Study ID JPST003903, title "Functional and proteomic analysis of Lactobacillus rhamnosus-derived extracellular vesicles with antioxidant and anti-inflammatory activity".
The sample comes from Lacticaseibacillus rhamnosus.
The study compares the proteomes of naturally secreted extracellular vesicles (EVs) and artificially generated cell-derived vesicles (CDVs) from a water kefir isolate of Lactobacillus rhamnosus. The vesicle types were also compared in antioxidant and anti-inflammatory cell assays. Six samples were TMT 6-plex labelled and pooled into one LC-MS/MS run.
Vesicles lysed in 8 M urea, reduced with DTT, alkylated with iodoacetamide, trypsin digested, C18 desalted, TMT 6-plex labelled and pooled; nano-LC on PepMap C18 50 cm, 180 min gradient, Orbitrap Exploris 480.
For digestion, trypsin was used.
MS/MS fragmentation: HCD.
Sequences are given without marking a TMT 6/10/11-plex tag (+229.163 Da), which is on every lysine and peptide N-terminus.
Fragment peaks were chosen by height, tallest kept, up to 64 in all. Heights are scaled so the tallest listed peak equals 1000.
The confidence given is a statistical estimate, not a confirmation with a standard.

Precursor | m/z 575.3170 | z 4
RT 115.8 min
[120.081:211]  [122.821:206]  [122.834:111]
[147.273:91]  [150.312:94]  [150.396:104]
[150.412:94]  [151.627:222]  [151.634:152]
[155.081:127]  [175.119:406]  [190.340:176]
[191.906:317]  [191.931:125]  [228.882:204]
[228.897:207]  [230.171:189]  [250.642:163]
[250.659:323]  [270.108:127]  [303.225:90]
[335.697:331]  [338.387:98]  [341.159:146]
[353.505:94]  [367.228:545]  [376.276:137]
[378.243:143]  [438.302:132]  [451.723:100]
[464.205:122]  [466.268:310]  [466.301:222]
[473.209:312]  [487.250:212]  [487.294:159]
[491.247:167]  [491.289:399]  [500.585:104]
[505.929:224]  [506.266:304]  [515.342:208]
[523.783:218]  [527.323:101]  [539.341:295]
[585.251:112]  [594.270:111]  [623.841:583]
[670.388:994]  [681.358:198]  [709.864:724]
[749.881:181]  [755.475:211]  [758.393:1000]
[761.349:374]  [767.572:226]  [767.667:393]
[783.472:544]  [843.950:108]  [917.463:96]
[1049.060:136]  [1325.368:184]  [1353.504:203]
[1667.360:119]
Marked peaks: 175.119 y(1)+; 515.342 y(4)+; 466.268 y(8)++; 523.783 y(9)++; 623.841 y(11)++; 681.358 y(12)++; 709.864 y(13)++; 758.393 y(14)++; 505.929 y(14)+++; 367.228 b(1)+; 466.301 b(2)+; 670.388 b(4)+; 335.697 b(4)++; 783.472 b(5)+; 749.881 y(14)-NH3++; 438.302 a(2)+; 755.475 a(5)+; 155.081 int PG; 270.108 int PGD; 585.251 int PGDSID; 120.081 imm F; 230.171 tag ion; 506.266 y(14)+++ M+1
Suggested sequence: HVFGLPGDSIDTTVDALRR, secure, 99%
Chemical formula: C98[13C]4H165N28[15N]O31 | Monoisotopic mass: 2297.2331 Da | Backbone bonds with an ion: 11 of 18 | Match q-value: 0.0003 | Order taken from the database: F3-G4, S9-I10, T12-D15, A16-R18